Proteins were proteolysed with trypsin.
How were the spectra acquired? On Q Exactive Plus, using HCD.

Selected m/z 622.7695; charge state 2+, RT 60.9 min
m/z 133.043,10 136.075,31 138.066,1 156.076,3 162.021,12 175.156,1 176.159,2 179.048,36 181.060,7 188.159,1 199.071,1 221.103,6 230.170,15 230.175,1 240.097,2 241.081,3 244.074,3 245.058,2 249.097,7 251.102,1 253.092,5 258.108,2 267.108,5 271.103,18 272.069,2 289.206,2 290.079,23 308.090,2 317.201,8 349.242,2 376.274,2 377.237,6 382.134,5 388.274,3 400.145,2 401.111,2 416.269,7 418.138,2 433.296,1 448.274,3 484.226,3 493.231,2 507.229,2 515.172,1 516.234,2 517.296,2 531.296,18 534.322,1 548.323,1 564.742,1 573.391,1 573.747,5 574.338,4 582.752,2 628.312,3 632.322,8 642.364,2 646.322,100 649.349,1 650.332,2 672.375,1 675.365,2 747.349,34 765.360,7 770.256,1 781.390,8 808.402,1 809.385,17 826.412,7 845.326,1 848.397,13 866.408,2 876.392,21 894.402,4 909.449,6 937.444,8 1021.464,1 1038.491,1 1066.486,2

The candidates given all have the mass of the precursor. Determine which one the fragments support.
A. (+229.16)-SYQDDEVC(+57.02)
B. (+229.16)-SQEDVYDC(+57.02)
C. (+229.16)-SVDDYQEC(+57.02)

(C)

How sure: 99%
Marked peaks: 133.043 immonium C(cam) | 136.075 immonium Y | 179.048 y1+ | 230.170 whole tag | 240.097 int(QE-H2O) | 258.108 int(QE) | 289.206 a1+ | 290.079 y2-H2O+ | 308.090 y2+ | 317.201 b1+ | 388.274 a2+ | 416.269 b2+ | 418.138 y3-H2O+ | 531.296 b3+ | 628.312 b4-H2O+ | 646.322 b4+ | 781.390 a5+ | 809.385 b5+ | 909.449 a6+ | 937.444 b6+ | 1038.491 a7+ | 1066.486 b7+